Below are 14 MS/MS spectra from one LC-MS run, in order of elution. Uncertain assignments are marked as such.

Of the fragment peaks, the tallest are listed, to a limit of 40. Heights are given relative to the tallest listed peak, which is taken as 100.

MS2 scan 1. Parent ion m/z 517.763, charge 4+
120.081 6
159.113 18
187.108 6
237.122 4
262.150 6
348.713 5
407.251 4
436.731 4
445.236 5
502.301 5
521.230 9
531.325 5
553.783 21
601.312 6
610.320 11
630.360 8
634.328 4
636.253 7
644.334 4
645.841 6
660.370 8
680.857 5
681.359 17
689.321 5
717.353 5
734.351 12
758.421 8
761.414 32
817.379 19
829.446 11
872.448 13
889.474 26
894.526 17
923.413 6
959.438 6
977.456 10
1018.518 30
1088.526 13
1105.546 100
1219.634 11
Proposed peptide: IRHFIVQHLNSSDGSDSR [90%]
Assigned peaks:
120.081 → immonium F
262.150 → y_2
407.251 → b_3
521.230 → y_5
636.253 → y_6
894.526 → b_7

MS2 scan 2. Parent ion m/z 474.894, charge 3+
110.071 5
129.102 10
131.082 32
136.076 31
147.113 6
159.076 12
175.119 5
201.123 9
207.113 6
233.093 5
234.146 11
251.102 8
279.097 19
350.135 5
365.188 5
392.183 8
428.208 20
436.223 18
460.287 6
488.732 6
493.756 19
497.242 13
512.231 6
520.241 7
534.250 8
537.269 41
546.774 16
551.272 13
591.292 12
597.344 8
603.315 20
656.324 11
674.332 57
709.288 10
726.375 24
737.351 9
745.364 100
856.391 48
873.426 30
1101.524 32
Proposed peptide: SAYDLQAHTAMSK [99%]
Assigned peaks:
110.071 → immonium H
129.102 → y_1-H2O
131.082 → a_2
136.076 → immonium Y
147.113 → y_1
159.076 → b_2
234.146 → y_2
251.102 → int YD-CO
279.097 → int YD
350.135 → int AYD
365.188 → y_3
392.183 → int YDL
428.208 → y_8-H2O²⁺
436.223 → y_4
493.756 → y_9²⁺
520.241 → y_5-NH3
537.269 → y_5
551.272 → y_10²⁺
656.324 → y_6-H2O
674.332 → y_6
745.364 → y_7
856.391 → y_8-NH3
873.426 → y_8
1101.524 → y_10

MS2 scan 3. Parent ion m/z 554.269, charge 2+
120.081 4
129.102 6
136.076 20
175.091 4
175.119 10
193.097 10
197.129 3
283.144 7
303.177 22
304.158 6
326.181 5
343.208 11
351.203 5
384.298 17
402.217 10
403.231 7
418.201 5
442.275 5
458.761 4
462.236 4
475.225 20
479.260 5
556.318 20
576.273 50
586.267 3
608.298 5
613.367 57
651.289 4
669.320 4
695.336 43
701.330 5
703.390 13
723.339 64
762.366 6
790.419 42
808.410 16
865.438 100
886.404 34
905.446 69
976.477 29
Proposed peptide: MADSFNVPAR [99%]
Assigned peaks:
120.081 → immonium F
175.091 → a_2
175.119 → y_1
326.181 → y_3-NH3
343.208 → y_3
442.275 → y_4
556.318 → y_5
703.390 → y_6
790.419 → y_7
905.446 → y_8
976.477 → y_9
Likely also present: GYYFTGDGAR, charge 2, m/z 553.75; its peaks: y_3 303.177, y_4 418.201, y_5 475.225, y_6 576.273, y_7 723.339, y_8 886.404

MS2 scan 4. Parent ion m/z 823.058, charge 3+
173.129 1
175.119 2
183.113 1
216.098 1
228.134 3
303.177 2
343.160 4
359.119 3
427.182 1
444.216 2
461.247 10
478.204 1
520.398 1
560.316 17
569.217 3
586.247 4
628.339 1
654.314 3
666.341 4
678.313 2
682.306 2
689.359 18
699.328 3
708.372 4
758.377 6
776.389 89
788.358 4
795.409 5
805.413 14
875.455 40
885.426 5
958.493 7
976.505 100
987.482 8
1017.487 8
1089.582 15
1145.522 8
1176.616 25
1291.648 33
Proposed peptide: INDENLDSM[+15.9949]KDSITVSEVSQAR [99%]
Assigned peaks:
175.119 → y_1
216.098 → int SQ
228.134 → b_2
343.160 → b_3
359.119 → int NDE
444.216 → y_4-NH3
461.247 → y_4
560.316 → y_5
569.217 → b_5-NH3
586.247 → b_5
682.306 → b_6-NH3
689.359 → y_6
699.328 → b_6
758.377 → y_7-H2O
776.389 → y_7
875.455 → y_8
958.493 → y_9-H2O
976.505 → y_9
1089.582 → y_10
1176.616 → y_11
1291.648 → y_12

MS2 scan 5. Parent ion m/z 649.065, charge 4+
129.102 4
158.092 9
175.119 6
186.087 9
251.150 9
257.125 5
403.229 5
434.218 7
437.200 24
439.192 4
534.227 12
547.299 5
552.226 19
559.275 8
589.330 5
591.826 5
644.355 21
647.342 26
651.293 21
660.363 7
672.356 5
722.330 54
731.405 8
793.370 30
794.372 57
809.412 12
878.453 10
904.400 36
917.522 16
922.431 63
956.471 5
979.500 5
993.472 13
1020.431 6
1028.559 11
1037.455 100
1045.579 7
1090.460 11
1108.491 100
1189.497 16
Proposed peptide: QHVADVMKPGDHGSTFAGNPLVC[+57.0215]R [60%]
Assigned peaks:
158.092 → y_1-NH3
175.119 → y_1
434.218 → y_3
534.227 → b_5-NH3
547.299 → y_4
559.275 → y_10-NH3²⁺
644.355 → y_5
794.372 → y_15²⁺

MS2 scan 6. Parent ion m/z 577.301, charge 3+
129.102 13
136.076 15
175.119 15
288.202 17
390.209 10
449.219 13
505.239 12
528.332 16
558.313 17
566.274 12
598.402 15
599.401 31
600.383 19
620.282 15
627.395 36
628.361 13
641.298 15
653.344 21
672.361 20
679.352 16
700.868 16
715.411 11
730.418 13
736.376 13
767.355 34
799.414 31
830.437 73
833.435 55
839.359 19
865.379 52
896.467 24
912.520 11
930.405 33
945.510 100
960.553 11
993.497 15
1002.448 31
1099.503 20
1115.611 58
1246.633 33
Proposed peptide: ESLGPMGINTENALKR [90%]
Assigned peaks:
175.119 → y_1
558.313 → y_10²⁺
672.361 → y_12²⁺
700.868 → y_13²⁺
730.418 → y_6
945.510 → y_8
1115.611 → y_10

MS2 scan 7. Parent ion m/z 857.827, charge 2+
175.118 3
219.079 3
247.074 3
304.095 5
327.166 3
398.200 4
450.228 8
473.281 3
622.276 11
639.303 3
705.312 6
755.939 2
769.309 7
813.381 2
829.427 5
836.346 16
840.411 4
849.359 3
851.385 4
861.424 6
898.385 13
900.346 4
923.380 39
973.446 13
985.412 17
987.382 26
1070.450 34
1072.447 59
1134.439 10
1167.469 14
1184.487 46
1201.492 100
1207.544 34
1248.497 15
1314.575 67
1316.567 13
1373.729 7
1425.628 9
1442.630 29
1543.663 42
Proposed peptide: DMGYNFSMM[+15.9949]GDSTSR [85%]
Assigned peaks:
175.118 → y_1
219.079 → a_2
247.074 → b_2
304.095 → b_3
450.228 → y_4
622.276 → y_6
705.312 → y_7-CH4SO
769.309 → y_7
900.346 → y_8
923.380 → y_9-CH4SO
987.382 → y_9
1070.450 → y_10-CH4SO
1184.487 → y_11-CH4SO
1248.497 → y_11

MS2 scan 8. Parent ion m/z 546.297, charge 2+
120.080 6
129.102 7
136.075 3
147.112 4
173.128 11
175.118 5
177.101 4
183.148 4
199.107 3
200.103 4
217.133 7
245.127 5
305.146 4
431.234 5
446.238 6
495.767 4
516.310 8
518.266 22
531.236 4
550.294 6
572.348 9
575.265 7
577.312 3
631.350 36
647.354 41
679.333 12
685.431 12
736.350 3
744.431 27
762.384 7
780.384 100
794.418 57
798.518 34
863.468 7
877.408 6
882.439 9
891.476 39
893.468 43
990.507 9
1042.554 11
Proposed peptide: TVPFMAQAVK [99%]
Assigned peaks:
120.080 → immonium F
129.102 → y_1-H2O
147.112 → y_1
173.128 → a_2
446.238 → y_8²⁺
495.767 → y_9²⁺
516.310 → y_5
575.265 → int PFMAQ
647.354 → y_6
794.418 → y_7
891.476 → y_8

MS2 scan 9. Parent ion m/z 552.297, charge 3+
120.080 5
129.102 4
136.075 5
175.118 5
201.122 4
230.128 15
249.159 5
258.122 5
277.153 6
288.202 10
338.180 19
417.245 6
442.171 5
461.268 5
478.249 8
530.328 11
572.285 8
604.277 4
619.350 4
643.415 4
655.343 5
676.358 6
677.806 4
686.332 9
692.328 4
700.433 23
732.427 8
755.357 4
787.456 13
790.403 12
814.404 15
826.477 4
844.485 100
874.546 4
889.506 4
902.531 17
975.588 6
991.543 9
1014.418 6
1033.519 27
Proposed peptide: IYVLTQFNSQSLNK [90%]
Assigned peaks:
120.080 → immonium F
129.102 → y_1-H2O
136.075 → immonium Y
249.159 → a_2
277.153 → b_2
461.268 → y_4
676.358 → y_6
790.403 → y_7

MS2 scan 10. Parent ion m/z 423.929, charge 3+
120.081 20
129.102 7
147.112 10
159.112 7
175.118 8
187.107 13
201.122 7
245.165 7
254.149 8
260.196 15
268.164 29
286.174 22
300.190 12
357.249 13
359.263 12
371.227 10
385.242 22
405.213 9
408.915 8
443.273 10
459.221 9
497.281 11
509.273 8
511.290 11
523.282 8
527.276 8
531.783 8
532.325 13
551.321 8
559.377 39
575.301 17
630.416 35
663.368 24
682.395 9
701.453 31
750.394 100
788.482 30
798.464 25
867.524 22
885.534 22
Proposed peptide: VSVVPSAASLVIK [99%]
Assigned peaks:
129.102 → y_1-H2O
147.112 → y_1
159.112 → a_2
187.107 → b_2
201.122 → int SL
260.196 → y_2
268.164 → b_3-H2O
286.174 → b_3
300.190 → int SLV
357.249 → a_4
359.263 → y_3
371.227 → int ASLV
385.242 → b_4
443.273 → y_9²⁺
527.276 → int PSAASL
551.321 → b_6-H2O
559.377 → y_5
630.416 → y_6
701.453 → y_7
788.482 → y_8
867.524 → y_9-H2O
885.534 → y_9

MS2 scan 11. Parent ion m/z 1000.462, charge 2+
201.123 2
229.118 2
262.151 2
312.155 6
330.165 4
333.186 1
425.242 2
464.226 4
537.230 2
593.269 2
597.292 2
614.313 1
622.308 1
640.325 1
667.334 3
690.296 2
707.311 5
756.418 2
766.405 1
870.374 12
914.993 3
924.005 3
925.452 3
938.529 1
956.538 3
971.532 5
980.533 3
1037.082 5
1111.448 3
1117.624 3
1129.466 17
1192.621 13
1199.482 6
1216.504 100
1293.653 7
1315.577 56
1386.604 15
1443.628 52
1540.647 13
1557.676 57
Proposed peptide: DLTLNGAVSQMYNEMASR [99%]
Assigned peaks:
201.123 → a_2
229.118 → b_2
262.151 → y_2
312.155 → b_3-H2O
330.165 → b_3
333.186 → y_3
425.242 → b_4-H2O
464.226 → y_4
593.269 → y_5
597.292 → b_6-NH3
614.313 → b_6
667.334 → b_7-H2O
707.311 → y_6
766.405 → b_8-H2O
870.374 → y_7
1129.466 → y_9
1199.482 → y_10-NH3
1216.504 → y_10
1315.577 → y_11
1386.604 → y_12
1443.628 → y_13
1540.647 → y_14-NH3
1557.676 → y_14

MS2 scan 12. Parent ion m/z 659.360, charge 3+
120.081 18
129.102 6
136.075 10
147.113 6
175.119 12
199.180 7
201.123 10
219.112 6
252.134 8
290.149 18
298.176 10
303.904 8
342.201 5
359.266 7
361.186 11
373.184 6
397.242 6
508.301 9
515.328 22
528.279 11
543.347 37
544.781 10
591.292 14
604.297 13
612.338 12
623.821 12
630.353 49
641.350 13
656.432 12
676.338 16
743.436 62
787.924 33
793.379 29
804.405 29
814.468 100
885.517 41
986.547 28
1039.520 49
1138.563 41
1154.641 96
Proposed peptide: AAFAFAATAPATAALDQIVR [99%]
Assigned peaks:
120.081 → immonium F
175.119 → y_1
219.112 → int AF
290.149 → b_3
361.186 → b_4
515.328 → y_4
612.338 → y_5-H2O
630.353 → y_5
743.436 → y_6
804.405 → b_9-H2O
814.468 → y_7
885.517 → y_8
986.547 → y_9
1154.641 → y_11

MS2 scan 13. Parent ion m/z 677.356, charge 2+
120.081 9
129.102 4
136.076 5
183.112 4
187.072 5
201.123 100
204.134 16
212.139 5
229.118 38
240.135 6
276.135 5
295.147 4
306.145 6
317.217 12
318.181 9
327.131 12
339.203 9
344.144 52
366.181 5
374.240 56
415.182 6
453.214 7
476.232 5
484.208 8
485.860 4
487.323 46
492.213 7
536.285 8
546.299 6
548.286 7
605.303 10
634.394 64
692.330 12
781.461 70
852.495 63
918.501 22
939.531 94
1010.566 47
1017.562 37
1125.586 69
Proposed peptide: DLDASAFFLGLGK [99%]
Assigned peaks:
120.081 → immonium F
129.102 → y_1-H2O
187.072 → int DA
201.123 → a_2
204.134 → y_2
229.118 → b_2
306.145 → int SAF
317.217 → y_3
318.181 → int FLG
344.144 → b_3
366.181 → int AFF
374.240 → y_4
415.182 → b_4
453.214 → int SAFF
484.208 → b_5-H2O
487.323 → y_5
634.394 → y_6
781.461 → y_7
852.495 → y_8
939.531 → y_9
1010.566 → y_10
1125.586 → y_11

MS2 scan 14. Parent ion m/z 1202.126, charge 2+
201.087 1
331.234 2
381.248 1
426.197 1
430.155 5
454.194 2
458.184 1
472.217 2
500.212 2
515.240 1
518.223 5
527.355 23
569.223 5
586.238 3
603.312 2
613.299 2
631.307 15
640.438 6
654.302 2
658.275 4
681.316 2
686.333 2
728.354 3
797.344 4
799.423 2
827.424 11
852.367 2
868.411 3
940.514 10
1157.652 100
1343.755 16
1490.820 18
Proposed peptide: GVAENDIDVFSVPGSFELPVIAK [90%]
Assigned peaks:
201.087 → int AE
331.234 → y_3
381.248 → int PVIA
430.155 → int AEND
454.194 → b_5-NH3
458.184 → int NDID
518.223 → int PGSFE
527.355 → y_5
569.223 → b_6-NH3
586.238 → b_6
631.307 → int PGSFEL
640.438 → y_6
681.316 → b_7-H2O
1157.652 → y_11
1343.755 → y_13
1490.820 → y_14

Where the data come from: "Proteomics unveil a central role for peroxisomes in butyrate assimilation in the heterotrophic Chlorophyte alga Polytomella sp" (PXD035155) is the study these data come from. Sample from Polytomella sp. SAG 198.80. The study asks which metabolic pathways let the non-photosynthetic green alga Polytomella sp. assimilate butyrate, a volatile fatty acid found in dark fermentation effluents. Cells were grown on acetate or butyrate at 1 gC/L, sampled in exponential phase and compared by label-free quantitative proteomics, with three biological replicates per carbon source. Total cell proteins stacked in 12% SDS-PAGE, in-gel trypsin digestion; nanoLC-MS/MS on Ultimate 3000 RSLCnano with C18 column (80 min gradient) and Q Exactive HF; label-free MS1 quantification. Sample details: strain: SAG 198.80; material: cells; medium: HBP medium with butyrate (1 gC/L); time: exponential growth phase. Protein digestion was performed with trypsin. Acquired on Q Exactive HF.